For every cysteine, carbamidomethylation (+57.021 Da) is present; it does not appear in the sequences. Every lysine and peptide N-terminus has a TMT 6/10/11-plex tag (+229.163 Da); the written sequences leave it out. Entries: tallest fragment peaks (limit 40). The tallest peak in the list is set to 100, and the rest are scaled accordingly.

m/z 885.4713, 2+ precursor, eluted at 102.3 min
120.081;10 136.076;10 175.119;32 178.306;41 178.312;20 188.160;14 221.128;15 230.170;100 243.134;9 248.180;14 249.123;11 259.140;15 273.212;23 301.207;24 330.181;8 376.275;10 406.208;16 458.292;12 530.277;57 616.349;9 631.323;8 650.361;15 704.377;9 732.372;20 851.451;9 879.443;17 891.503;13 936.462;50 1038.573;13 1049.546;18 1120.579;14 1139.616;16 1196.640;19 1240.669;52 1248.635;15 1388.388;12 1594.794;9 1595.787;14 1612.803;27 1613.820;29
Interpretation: ANDTTFGLAAGVFTR
ID confidence: very strong
Molecular formula: C76[13C]4H125N20[15N]O24; Calculated monoisotopic mass: 1768.9311 Da; Explained intensity: 68%; Backbone bonds with an ion: 10 of 14; Organism: Mus musculus; Measured neutral mass: 1768.928 Da; Residues whose order the peaks leave open: N2-D3, A10-G11, V12-T14
Fragment ions: 230.170 [whole tag]; 530.277 [b3]; 1240.669 [y12]; 936.462 [b7]; 175.119 [y1]; 301.207 [b1]; 273.212 [a1]; 732.372 [b5]; 1049.546 [b8]; 879.443 [b6]; 1139.616 [y11]; 406.208 [y3-NH3]; 221.128 [int(TF-CO)]; 650.361 [y6]; 259.140 [y2-NH3]; 1248.635 [b11]; 1120.579 [b9]; 891.503 [y9]; 1038.573 [y10]; 249.123 [int(TF)]; 120.081 [Imm-F]; 704.377 [y7-NH3]; 631.323 [b4]

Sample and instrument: The material is from Mus musculus. The sample: material: jejunal tissue. Protease for the digest: trypsin. The mass spectrometer used was Orbitrap Fusion Lumos, with HCD as the fragmentation method.